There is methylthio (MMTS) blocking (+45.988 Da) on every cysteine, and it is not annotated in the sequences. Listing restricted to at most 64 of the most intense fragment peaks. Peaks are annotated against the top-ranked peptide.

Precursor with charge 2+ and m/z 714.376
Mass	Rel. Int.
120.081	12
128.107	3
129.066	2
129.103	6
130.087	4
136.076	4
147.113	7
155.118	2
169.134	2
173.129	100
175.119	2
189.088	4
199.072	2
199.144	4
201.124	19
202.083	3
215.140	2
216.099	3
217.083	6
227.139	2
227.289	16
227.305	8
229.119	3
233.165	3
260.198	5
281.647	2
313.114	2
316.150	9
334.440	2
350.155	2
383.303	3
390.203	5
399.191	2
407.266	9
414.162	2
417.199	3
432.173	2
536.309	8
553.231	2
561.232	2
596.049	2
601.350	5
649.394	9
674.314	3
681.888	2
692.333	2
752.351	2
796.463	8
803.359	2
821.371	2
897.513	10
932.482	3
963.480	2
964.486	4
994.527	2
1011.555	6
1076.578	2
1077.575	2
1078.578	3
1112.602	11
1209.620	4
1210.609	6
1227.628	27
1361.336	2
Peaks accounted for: y1 +K = 147.113; y2 +L = 260.198; y3 +F = 407.266; y4 +E = 536.309; y5 +L = 649.394; y6 +F = 796.463; y7 +T = 897.513; y8 +N = 1011.555; y9 +T = 1112.602; y10 +D = 1227.628; b2 +SI = 201.124; b3 +D = 316.150; b4 +T = 417.199; y1-H2O = 129.103; y1-NH3 = 130.087; y8-NH3 = 994.527; y10-H2O = 1209.620; y10-NH3 = 1210.609; b4-H2O = 399.191; a2 = 173.129; int DT-CO = 189.088; int DT-H2O = 199.072; int TN = 216.099; int DT = 217.083; int ID = 229.119; int FLE = 390.203; int DTNT = 432.173; Imm-F = 120.081
Peptide candidates:
#1 SIDTNTFLEFLK (0.99)
Modified residues: none | Theoretical neutral mass: 1426.7344 Da | Neutral mass: 1426.737 Da | Order taken from the database: S1-I2

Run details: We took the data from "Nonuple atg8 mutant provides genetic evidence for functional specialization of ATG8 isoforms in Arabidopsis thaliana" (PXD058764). Derived from Arabidopsis thaliana. Recorded for this sample: strain: Col-0; material: seedlings, 7-day-old; extract: streptavidin pull-down of biotinylated proteins, on-bead trypsin digest. The enzyme used for digestion was trypsin. The measurements used Orbitrap Exploris 480 as the mass spectrometer and HCD for fragmentation.